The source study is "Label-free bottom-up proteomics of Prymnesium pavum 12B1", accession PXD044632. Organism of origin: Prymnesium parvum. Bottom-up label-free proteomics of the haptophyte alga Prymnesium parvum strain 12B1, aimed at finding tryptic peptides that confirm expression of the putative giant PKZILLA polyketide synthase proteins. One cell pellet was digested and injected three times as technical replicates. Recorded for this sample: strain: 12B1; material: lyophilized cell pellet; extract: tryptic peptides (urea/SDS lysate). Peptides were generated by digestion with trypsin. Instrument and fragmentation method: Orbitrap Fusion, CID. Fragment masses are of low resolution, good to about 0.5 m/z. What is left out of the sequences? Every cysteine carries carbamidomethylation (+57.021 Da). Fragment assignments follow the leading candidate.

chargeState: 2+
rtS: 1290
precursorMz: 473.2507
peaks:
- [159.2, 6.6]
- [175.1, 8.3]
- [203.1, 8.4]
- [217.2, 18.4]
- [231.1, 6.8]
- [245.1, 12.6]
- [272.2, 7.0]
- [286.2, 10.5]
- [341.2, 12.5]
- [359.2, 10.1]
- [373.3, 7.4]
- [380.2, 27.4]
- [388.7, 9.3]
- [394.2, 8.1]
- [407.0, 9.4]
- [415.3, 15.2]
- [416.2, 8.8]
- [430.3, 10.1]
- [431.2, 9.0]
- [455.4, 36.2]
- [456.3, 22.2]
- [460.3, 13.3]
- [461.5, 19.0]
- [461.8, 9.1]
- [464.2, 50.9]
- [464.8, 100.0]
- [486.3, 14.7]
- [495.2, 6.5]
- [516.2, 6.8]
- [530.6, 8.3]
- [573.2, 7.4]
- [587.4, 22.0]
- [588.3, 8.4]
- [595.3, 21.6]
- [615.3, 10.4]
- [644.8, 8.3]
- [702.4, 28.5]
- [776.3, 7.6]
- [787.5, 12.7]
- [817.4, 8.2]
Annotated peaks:
159.2	b2
341.2	b4-H2O
359.2	b4
394.2	y8++
415.3	y4
460.3	b5
464.2	prec-H2O++
486.3	y5
587.4	y6
588.3	y6 13C
787.5	y8
Peptide: SASLTAPNGK
Assignment confidence: high, 90%
Elemental formula: C39H68N12O15; Calculated monoisotopic mass: 944.4927 Da; Precursor error: -6.2 ppm; Intensity explained: 28%; Bonds covered: 4 of 9; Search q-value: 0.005